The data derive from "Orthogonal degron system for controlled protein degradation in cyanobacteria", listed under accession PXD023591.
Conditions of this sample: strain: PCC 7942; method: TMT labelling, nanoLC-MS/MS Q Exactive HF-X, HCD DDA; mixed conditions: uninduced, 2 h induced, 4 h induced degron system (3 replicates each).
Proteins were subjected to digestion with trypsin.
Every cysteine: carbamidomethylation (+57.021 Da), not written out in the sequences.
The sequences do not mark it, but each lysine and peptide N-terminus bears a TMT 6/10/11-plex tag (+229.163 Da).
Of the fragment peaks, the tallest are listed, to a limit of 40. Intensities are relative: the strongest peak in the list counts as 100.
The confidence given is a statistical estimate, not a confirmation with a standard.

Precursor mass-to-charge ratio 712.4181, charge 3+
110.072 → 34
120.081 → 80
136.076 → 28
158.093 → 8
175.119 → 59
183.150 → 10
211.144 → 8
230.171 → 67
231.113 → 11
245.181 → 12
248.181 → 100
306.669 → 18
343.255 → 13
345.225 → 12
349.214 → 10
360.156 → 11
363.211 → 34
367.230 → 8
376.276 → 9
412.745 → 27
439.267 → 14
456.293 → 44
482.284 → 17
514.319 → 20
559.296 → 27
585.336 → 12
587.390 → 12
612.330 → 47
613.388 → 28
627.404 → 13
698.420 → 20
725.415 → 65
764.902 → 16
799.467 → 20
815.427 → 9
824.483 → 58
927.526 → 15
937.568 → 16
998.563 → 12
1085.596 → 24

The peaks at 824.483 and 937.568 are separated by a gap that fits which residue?
The observed gap, 113.085, agrees with the residue mass of leucine or isoleucine (L/I), 113.084.

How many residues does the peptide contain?
18 residues long.

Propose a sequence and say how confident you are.
- HSSALVILSAQTLEPLAR (confidence 99%)

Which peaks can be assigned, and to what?
230.171 tag ion
725.415 b5
175.119 y1
824.483 b6
612.330 b4
456.293 y4
363.211 b5(2+)
110.072 immonium H
412.745 b6(2+)
1085.596 y10
698.420 y6
799.467 y7
306.669 b4(2+)
937.568 b7
927.526 y8
439.267 y4-17
585.336 y5
998.563 y9
183.150 PL-28 internal
158.093 y1-17
367.230 b1
211.144 PL internal